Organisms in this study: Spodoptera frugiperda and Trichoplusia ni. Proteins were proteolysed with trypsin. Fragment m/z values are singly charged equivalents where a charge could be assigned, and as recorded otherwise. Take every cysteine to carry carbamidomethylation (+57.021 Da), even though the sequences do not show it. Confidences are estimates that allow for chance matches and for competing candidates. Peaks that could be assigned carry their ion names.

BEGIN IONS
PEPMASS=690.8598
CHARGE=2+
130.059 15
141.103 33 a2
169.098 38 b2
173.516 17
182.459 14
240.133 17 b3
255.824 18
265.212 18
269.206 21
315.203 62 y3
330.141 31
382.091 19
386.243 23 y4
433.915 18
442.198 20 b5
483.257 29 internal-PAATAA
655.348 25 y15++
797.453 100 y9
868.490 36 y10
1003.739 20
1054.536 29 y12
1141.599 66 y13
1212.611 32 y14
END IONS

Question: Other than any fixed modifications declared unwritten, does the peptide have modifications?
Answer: Yep: deamidation on N5.

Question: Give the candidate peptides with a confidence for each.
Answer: APASN[Deamidated]AAPAATAAPAK (near certain, 98%)

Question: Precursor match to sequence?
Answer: The deviation from the calculated m/z of 690.8595 is +0.4 ppm.